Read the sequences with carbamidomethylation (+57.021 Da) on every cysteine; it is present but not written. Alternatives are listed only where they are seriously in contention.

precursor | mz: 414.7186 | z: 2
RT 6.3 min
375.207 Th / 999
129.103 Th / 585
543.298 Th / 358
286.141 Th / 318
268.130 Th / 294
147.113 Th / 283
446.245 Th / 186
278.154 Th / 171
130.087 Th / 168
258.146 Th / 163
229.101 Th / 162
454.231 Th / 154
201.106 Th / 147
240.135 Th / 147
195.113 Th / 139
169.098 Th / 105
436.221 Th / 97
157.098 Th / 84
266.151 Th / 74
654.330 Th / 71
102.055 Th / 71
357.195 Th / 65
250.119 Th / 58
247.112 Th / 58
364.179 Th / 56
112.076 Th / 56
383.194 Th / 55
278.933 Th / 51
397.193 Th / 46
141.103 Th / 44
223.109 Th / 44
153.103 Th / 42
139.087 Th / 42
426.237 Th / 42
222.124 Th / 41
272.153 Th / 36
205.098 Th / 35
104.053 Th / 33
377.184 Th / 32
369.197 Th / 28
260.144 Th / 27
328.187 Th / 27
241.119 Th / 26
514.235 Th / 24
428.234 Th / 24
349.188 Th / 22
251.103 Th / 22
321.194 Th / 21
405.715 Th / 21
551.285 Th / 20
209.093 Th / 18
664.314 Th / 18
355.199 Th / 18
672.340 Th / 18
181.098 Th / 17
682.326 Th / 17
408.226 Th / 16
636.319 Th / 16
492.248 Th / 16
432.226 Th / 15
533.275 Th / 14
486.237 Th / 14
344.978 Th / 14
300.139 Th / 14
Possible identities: {"[Formyl]-KEPAPMK": 0.90}
PTMs: formylation on the N-terminus | Elemental formula: C36H61N9O11S | Mass error: +1.8 ppm | Explained intensity: 82% | Bond coverage: 6 of 6 | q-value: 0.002 | Protein: Bromodomain-containing protein 4 (BRD4, O60885) | Taxon: Homo sapiens | Neutral mass: 827.423 Da | Order not shown by the fragments: none
Ions assigned:
| m/z | ion |
|---|---|
| 375.207 | y3 |
| 129.103 | a1 |
| 543.298 | y5 |
| 286.141 | b2 |
| 268.130 | b2-H2O |
| 147.113 | y1 |
| 446.245 | y4 |
| 278.154 | y2 |
| 130.087 | y1-NH3 |
| 258.146 | a2 |
| 229.101 | PM internal |
| 454.231 | b4 |
| 201.106 | PM-CO internal |
| 169.098 | PA internal |
| 436.221 | b4-H2O |
| 157.098 | b1 |
| 266.151 | PAP internal |
| 654.330 | y6-H2O |
| 102.055 | E immonium |
| 357.195 | y3-H2O |
| 383.194 | b3 |
| 397.193 | PAPM internal |
| 141.103 | PA-CO internal |
| 426.237 | a4 |
| 272.153 | y5++ |
| 104.053 | M immonium |
| 260.144 | y2-H2O |
| 428.234 | y4-H2O |
| 405.715 | p-H2O++ |
| 551.285 | b5 |
| 664.314 | b6-H2O |
| 355.199 | a3 |
| 672.340 | y6 |
| 682.326 | b6 |
| 533.275 | b5-H2O |
| 300.139 | APM internal |

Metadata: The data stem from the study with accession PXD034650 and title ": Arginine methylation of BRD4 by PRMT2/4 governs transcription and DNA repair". The material is from Homo sapiens. The sample: strain: HEK293T; material: Myc-BRD4 immunoprecipitate gel band; genotype: overexpression of Myc-BRD4. Proteins were digested with trypsin. Run on Orbitrap Fusion Lumos, fragmented with HCD.